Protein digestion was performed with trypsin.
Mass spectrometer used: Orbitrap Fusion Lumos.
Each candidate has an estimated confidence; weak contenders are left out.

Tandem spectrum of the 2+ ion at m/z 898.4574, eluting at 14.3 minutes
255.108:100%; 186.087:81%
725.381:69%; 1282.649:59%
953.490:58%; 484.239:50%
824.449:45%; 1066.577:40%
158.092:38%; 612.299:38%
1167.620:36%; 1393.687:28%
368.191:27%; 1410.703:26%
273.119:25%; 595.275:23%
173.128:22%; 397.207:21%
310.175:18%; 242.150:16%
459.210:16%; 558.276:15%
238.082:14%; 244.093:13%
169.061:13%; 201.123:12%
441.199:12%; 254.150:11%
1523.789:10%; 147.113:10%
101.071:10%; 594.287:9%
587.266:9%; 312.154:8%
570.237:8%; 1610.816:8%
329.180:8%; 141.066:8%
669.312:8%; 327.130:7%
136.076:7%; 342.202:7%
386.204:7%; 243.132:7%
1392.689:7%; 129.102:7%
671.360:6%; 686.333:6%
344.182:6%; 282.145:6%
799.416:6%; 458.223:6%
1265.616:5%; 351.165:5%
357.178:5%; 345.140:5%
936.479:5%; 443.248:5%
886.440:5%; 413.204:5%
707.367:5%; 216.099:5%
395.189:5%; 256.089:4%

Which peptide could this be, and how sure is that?
NASLQDTLEVLQSSYK
How sure: 99%

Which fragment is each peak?
255.108 b3-H2O
186.087 b2
725.381 y6
1282.649 y11
953.490 y8
484.239 y4
824.449 y7
1066.577 y9
158.092 a2
612.299 y5
1167.620 y10
1393.687 y12-NH3
368.191 b4-H2O
1410.703 y12
273.119 b3
595.275 y5-NH3
173.128 int(SL-CO)
397.207 y3
310.175 y2
242.150 int(LQ)
459.210 int(DTLE)
244.093 int(QD)
169.061 b2-NH3
201.123 int(SL)
1523.789 y13
147.113 y1
101.071 immonium Q
594.287 y5-H2O
1610.816 y14
329.180 int(SLQ)
327.130 int(QDT-H2O)
136.076 immonium Y
342.202 int(LEV)
386.204 b4
243.132 int(LE)
1392.689 y12-H2O
129.102 y1-H2O
344.182 int(TLE)
458.223 int(LQDT)
1265.616 y11-NH3
357.178 int(LQD)
345.140 int(QDT)
443.248 int(TLEV)
707.367 y6-H2O
216.099 int(QS)
256.089 b3-NH3